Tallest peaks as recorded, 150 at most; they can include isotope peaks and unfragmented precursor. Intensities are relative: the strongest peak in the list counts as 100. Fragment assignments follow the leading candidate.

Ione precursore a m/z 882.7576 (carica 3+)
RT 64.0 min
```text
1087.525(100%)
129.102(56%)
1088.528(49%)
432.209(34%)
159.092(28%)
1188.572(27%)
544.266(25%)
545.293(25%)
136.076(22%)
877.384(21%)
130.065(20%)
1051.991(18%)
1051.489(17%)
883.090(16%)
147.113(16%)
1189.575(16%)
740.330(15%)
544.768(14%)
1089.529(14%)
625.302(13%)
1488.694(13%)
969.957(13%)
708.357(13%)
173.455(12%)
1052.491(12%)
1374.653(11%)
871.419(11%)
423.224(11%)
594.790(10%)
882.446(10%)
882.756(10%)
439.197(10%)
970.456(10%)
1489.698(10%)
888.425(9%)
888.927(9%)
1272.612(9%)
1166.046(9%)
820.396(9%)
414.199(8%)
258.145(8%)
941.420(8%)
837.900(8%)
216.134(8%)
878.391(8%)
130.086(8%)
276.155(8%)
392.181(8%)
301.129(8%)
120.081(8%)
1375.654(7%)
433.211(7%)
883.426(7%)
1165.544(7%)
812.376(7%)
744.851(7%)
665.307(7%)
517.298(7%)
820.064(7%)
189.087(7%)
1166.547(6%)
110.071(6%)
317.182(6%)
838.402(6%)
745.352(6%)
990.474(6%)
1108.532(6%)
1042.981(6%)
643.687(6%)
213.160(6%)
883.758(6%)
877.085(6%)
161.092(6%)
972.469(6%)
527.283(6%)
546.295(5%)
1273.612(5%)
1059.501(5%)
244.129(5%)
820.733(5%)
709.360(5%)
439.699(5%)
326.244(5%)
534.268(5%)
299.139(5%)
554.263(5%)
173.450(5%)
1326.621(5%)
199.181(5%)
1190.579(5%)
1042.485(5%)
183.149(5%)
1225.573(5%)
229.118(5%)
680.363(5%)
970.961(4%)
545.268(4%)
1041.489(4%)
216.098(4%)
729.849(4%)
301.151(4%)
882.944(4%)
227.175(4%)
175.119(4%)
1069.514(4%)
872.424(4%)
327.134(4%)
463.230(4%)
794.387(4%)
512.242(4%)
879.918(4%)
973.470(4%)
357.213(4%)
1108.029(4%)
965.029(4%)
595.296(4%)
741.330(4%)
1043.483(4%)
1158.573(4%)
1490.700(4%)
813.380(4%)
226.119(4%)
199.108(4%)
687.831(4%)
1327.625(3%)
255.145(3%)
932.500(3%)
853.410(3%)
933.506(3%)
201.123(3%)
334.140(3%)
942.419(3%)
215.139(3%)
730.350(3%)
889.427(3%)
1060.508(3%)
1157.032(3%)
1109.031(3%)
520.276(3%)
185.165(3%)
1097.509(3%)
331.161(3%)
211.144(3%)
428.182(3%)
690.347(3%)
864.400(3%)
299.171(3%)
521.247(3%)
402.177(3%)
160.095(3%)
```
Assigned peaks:
147.113 y1 +K
276.155 y2 +E
423.224 y3 +F
554.263 y4 +M
625.302 y5 +A
740.330 y6 +D
877.384 y7 +H
439.197 y7++
990.474 y8 +L
1087.525 y9 +P
544.266 y9++
1188.572 y10 +T
594.790 y10++
1374.653 y11 +W
687.831 y11++
1488.694 y12 +N
744.851 y12++
794.387 y13++ +V
837.900 y14++ +S
888.425 y15++ +T
969.957 y16++ +Y
1051.489 y17++ +Y
1108.029 y18++ +I
1165.544 y19++ +D
820.064 y20+++ +K
189.087 b2 +TS
317.182 b3 +K
432.209 b4 +D
545.293 b5 +I
708.357 b6 +Y
871.419 b7 +Y
972.469 b8 +T
1059.501 b9 +S
1158.573 b10 +V
1272.612 b11 +N
729.849 b12++ +W
129.102 y1-H2O
130.086 y1-NH3
258.145 y2-H2O
1069.514 y9-H2O
879.918 y15-NH3++
1157.032 y19-NH3++
299.171 b3-H2O
414.199 b4-H2O
527.283 b5-H2O
690.347 b6-H2O
853.410 b7-H2O
1041.489 b9-H2O
521.247 b9-H2O++
161.092 a2
517.298 a5
680.363 a6
877.085 prec-NH3+++
882.756 prec+++
183.149 internal-PL-CO
199.108 internal-TP
201.123 internal-DI-CO
211.144 internal-PL
216.134 internal-SK
229.118 internal-DI
244.129 internal-KD
299.139 internal-YY-CO
301.129 internal-NW
301.151 internal-SVN
327.134 internal-YY
331.161 internal-SKD
357.213 internal-KDI
392.181 internal-DIY
402.177 internal-NWT
428.182 internal-YYT
463.230 internal-PLHD
520.276 internal-KDIY
534.268 internal-PLHDA
665.307 internal-PLHDAM
110.071 imm. H
120.081 imm. F
136.076 imm. Y
433.211 b4 iso1
439.699 y7++ iso1
544.768 y9++ iso1
545.268 y9++ iso2
546.295 b5 iso1
595.296 y10++ iso1
709.360 b6 iso1
730.350 b12++ iso1
741.330 y6 iso1
745.352 y12++ iso1
820.396 y20+++ iso1
820.733 y20+++ iso2
838.402 y14++ iso1
872.424 b7 iso1
878.391 y7 iso1
883.090 prec+++ iso1
883.426 prec+++ iso2
883.758 prec+++ iso3
888.927 y15++ iso1
889.427 y15++ iso2
970.456 y16++ iso1
970.961 y16++ iso2
973.470 b8 iso1
1042.485 b9-H2O iso1
1043.483 b9-H2O iso2
1051.991 y17++ iso1
1052.491 y17++ iso2
1060.508 b9 iso1
1088.528 y9 iso1
1089.529 y9 iso2
1108.532 y18++ iso1
1109.031 y18++ iso2
1166.046 y19++ iso1
1166.547 y19++ iso2
1189.575 y10 iso1
1190.579 y10 iso2
1273.612 b11 iso1
1375.654 y11 iso1
1489.698 y12 iso1
1490.700 y12 iso2
Top candidate: TSKDIYYTSVNWTPLHDAMFEK
Conf.: almost certain
Modified residues: none | Formula: C121H176N28O37S | Error: +1.4 ppm | Backbone bonds with an ion: 20 of 21 | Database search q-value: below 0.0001 | Precursor neutral mass: 2645.251 Da | Order not fixed by the main ion series: T1-S2

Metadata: Species listed for the study: Sulfurospirillum multivorans and Sulfurospirillum cavolei NBRC 109482. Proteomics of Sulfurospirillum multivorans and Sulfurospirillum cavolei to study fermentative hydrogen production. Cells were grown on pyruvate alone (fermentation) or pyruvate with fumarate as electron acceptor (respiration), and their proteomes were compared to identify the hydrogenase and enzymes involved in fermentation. Cells lysed by bead mill; crude extract run briefly into SDS gel, band excised, reduced, alkylated, trypsin digested, ZipTip desalted; nano-LC C18 90 min gradient, Orbitrap Fusion DDA with HCD. Recorded for this sample: material: cells; extract: crude extract, short SDS gel cleanup. The proteins had been digested by trypsin. Acquisition: HCD on Orbitrap Fusion.